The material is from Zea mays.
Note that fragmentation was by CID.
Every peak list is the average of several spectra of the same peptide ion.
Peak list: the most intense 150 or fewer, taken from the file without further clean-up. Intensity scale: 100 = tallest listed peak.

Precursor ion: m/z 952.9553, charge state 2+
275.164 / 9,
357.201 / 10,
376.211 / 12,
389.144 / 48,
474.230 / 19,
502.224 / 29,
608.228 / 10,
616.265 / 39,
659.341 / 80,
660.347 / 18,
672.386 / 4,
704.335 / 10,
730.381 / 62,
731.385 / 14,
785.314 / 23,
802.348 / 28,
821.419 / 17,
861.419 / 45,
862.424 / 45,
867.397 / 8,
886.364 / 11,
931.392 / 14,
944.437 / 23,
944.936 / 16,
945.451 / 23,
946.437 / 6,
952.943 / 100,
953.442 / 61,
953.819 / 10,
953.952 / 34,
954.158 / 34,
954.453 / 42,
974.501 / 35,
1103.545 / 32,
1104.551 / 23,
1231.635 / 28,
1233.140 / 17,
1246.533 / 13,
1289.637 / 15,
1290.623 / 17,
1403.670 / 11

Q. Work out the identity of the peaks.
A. y3 = 275.164; y4 = 376.211; b3 = 389.144; a4 = 474.230; b4 = 502.224; b5 = 616.265; y6 = 659.341; y6 iso1 = 660.347; y7 = 730.381; y7 iso1 = 731.385; b6-NH3 = 785.314; b6 = 802.348; y8 = 861.419; y8 iso1 = 862.424; b7 = 931.392; parent-NH3^2 = 944.437; parent-NH3^2 iso1 = 944.936; parent-NH3^2 iso2 = 945.451; parent^2 = 952.943; parent^2 iso1 = 953.442; parent^2 iso2 = 953.952; parent^2 iso3 = 954.453; y9 = 974.501; y10 = 1103.545; y10 iso1 = 1104.551; b10 = 1246.533; y11 = 1289.637; y11 iso1 = 1290.623; y12 = 1403.670

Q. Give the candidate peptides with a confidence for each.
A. C[Carbamidomethyl]LDLNWELMAPWTGAK, firm

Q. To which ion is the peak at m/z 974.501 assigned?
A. m/z 974.501, ion y9, the last 9 residues (LMAPWTGAK), charge 1+.

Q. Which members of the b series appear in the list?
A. b3, b4, b5, b6, b7 and b10.

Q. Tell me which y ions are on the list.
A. y3, y4, y6, y7, y8, y9, y10, y11 and y12.